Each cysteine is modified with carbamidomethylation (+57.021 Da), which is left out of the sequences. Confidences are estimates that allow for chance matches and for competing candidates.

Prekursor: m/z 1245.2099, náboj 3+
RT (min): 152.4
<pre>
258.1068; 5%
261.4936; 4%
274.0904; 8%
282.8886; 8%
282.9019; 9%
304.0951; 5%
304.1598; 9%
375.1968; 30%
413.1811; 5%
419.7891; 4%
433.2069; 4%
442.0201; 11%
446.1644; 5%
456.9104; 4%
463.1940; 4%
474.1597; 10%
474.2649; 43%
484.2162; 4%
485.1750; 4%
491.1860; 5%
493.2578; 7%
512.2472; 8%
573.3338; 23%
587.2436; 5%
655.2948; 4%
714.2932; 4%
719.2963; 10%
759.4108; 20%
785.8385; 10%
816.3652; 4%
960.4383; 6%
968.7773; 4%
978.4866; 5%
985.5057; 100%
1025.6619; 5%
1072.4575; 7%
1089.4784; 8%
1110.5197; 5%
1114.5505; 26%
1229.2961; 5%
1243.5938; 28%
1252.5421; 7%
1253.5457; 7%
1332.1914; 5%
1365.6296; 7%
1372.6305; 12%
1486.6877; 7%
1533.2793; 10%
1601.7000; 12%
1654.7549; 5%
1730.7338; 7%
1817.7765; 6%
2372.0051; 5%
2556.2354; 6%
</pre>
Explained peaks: y8 at 985.5057, y4 at 474.2649, y3 at 375.1968, y10 at 1243.5938, y9 at 1114.5505, y5 at 573.3338, y6 at 759.4108, y13 at 1601.7000, y11 at 1372.6305, b5-NH3 at 474.1597, b7 at 719.2963, y2 at 304.1598, b10 at 1089.4784, int. PEWV at 512.2472, b10-NH3 at 1072.4575, b11 13C at 1253.5457, y8++ at 493.2578, b12 at 1365.6296, y14 at 1730.7338, b11 at 1252.5421, b9 at 960.4383, y15 at 1817.7765, b5 at 491.1860, int. PEW at 413.1811, int. QE at 258.1068, b6-NH3 at 587.2436, int. GDM at 304.0951, a5 at 463.1940, int. DGFI at 433.2069
Best candidate: NGDGFIDLQEYIGDMFTSEDNEEEPEWVVAER [0.99]
Modifications: none
Molecular formula: C162H233N39O61S
Precursor error: +0.8 ppm
Explained intensity: 74%
Bonds covered: 18 of 31
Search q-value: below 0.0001
Organism: Sparus aurata
Neutral mass: 3732.608 Da

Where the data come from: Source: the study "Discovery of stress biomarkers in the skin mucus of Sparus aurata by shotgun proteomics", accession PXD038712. The sample analysed here came from Sparus aurata. Conditions of this sample: material: skin mucus; treatment: hypoxia. The protein sample was treated with trypsin for digestion. Acquired on Q Exactive.